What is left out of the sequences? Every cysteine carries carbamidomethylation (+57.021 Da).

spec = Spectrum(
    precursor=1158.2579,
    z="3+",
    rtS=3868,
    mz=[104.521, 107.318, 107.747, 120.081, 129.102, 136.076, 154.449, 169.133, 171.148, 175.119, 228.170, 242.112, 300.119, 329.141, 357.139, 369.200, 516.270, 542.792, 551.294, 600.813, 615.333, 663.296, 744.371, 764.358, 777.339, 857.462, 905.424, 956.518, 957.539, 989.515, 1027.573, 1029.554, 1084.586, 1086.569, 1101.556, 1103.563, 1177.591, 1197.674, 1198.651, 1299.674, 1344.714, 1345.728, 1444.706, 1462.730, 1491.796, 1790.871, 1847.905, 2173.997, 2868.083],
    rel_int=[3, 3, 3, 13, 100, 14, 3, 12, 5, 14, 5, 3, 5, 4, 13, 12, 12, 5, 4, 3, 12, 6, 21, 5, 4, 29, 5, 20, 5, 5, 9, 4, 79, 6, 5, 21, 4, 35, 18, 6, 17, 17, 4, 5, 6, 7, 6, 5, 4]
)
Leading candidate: VVKPYSTVDNPVYYGPSDFFIGAVIEVFGHR
Estimated confidence: very high
Mods: none; Calculated monoisotopic mass: 3471.7503 Da; Error: +0.4 ppm; Share of listed intensity explained: 66%; Backbone bonds with an ion: 18 of 30; Source protein: EF-hand domain-containing protein 1 (EFHC1, Q5JVL4); Residues: 472-502
Interpreted peaks:
mz,ion
175.119,y_1
369.200,y_3
516.270,y_4
615.333,y_5
744.371,y_6
857.462,y_7
956.518,y_8
1027.573,y_9
1084.586,y_10
542.792,y_10^2
1197.674,y_11
1344.714,y_12
1491.796,y_13
1847.905,y_17
989.515,b_9
1103.563,b_10
600.813,b_11^2
1299.674,b_12
1462.730,b_13
171.148,a_2
228.170,VK internal
242.112,GPS internal
300.119,PSD internal
329.141,VDN internal
357.139,GPSD internal
663.296,PYSTVD internal
120.081,imm. F
136.076,imm. Y
1345.728,y_12 13C

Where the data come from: Sampled organism(s): Homo sapiens. Recorded for this sample: material: ejaculated spermatozoa. Cleaved with trypsin. Fragmented using HCD.